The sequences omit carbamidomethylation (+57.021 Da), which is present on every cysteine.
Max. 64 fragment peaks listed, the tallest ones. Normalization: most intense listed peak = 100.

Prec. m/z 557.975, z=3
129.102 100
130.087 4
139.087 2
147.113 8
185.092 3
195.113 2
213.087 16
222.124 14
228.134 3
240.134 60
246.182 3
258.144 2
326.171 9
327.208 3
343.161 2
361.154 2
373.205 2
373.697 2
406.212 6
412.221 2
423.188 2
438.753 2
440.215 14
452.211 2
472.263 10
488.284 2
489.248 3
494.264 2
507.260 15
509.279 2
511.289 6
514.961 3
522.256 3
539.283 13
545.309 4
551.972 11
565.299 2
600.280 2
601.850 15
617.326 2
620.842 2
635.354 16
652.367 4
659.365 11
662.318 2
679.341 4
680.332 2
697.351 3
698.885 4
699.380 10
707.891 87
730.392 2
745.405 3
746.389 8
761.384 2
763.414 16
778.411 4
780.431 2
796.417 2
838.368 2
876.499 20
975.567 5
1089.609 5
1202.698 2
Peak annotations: y1 147.113; y2 246.182; y3 406.212; y4 507.260; y5 635.354; y6 763.414; y7 876.499; y7++ 438.753; y8 975.567; y8++ 488.284; y9 1089.609; y9++ 545.309; y10 1202.698; y10++ 601.850; y11++ 659.365; y12++ 707.891; y12+++ 472.263; y13+++ 514.961; b2 258.144; b6 697.351; b7 796.417; y1-H2O 129.102; y1-NH3 130.087; y4-H2O 489.248; y6-H2O 745.405; y6-NH3 746.389; y6-H2O++ 373.205; y6-NH3++ 373.697; y12-H2O++ 698.885; y12-NH3++ 699.380; b2-H2O 240.134; b4-H2O 452.211; b5-H2O 565.299; b6-H2O 679.341; b6-NH3 680.332; b7-H2O 778.411; p-H2O+++ 551.972; int PD-CO 185.092; int PD 213.087; int LN 228.134; int PDL 326.171; int DLN 343.161; int TCV 361.154; int PDLN 440.215; int PDLNV 539.283; int PDLNVL 652.367
Proposed peptides:
1. EKPDLNVLQKTCVK 99%
PTMs: only the fixed ones
Monoisotopic mass: 1670.9025 Da
Matched intensity: 91%

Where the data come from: Recorded for this sample: run type: standard. Fragmentation by HCD. Material: synthetic peptides.